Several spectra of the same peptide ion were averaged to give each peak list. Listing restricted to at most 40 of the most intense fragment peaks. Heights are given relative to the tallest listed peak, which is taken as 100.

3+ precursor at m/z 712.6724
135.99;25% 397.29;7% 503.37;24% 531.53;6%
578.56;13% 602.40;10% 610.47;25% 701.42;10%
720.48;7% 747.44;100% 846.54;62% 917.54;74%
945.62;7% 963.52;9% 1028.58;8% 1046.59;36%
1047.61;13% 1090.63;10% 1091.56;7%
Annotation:
| m/z | ion |
|---|---|
| 747.44 | y6 |
| 846.54 | y7 +V |
| 917.54 | y8 +A |
| 1046.59 | y9 +E |
| 503.37 | b5 |
| 1090.63 | b10 |
| 610.47 | b11^2 +E |
| 1028.58 | y9-H2O |
| 701.42 | b7-H2O |
| 1047.61 | y9+i |
| 1091.56 | b10+i |
Matches:
  KGM[Oxidation]GLTDENQEAVDLAWSR (highly likely)
Mods: oxidation on M3; Formula: C89H142N26O33S; Matched intensity: 81%; Bond coverage: 5 of 18

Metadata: Sample origin: Zea mays. Fragment ions were generated by HCD. Low-resolution MS/MS; allow 0.5 m/z on fragment masses.